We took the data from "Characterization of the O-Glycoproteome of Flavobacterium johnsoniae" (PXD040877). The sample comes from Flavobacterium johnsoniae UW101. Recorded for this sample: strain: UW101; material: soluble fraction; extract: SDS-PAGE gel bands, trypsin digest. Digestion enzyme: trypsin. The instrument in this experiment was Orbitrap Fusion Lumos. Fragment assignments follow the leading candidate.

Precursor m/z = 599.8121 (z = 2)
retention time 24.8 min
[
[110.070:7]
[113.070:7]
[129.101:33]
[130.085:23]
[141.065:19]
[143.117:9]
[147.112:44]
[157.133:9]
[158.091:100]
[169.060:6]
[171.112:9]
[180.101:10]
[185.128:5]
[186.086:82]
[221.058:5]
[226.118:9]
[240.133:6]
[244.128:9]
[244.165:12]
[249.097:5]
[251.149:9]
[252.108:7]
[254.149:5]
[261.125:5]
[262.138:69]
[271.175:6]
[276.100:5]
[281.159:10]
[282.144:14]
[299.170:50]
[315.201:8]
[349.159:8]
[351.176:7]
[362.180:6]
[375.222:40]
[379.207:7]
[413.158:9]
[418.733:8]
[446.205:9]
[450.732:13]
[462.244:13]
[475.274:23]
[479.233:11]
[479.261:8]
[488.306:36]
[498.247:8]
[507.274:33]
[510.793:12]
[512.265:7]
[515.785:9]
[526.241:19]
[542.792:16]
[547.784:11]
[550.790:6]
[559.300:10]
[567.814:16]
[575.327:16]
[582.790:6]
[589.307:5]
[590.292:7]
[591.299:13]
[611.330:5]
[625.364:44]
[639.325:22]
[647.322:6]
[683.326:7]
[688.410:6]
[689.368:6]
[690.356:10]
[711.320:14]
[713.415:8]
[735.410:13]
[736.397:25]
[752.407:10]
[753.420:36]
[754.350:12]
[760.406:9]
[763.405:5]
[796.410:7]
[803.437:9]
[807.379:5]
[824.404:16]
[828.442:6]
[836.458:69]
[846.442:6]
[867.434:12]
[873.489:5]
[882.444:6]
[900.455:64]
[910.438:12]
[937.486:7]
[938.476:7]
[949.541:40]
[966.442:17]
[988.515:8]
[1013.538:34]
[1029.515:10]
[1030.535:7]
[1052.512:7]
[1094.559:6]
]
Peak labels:
y1 147.112
y2 262.138
y3 375.222
y4 488.306
y5 625.364
y6 753.420
y7 900.455
y7++ 450.732
y8 1013.538
y8++ 507.274
y9++ 542.792
b2 186.086
b3 299.170
b4 446.205
b6 711.320
b7 824.404
b8 937.486
b9 1052.512
y1-H2O 129.101
y1-NH3 130.085
y2-H2O 244.128
y6-H2O 735.410
y6-NH3 736.397
y7-CH4SO 836.458
y7-H2O 882.444
y7-CH4SO++ 418.733
y8-CH4SO 949.541
y8-CH4SO++ 475.274
y9-CH4SO++ 510.793
b2-NH3 169.060
b3-H2O 281.159
b3-NH3 282.144
b6-CH4SO 647.322
b7-CH4SO 760.406
b7-NH3 807.379
b8-CH4SO 873.489
b9-CH4SO 988.515
a2 158.091
a3 271.175
a6 683.326
a7 796.410
p-CH4SO++ 567.814
p-NH3++ 591.299
internal-AL-CO 157.133
internal-AL 185.128
internal-HL 251.149
internal-LM[+15.9949] 261.125
internal-M[+15.9949]Q 276.100
internal-QHL 379.207
internal-M[+15.9949]QH 413.158
internal-HLLD 479.261
internal-LM[+15.9949]QH 526.241
imm. H 110.070
Candidate: NALM[+15.9949]QHLLDK
Confidence: 99%
Modifications: oxidation on M4
Molecular formula: C51H87N15O16S
Calculated monoisotopic mass: 1197.6176 Da
Error: -6.6 ppm
Source protein: DegT/DnrJ/EryC1/StrS aminotransferase (Fjoh_1727, A5FJ51)
Neutral mass: 1197.610 Da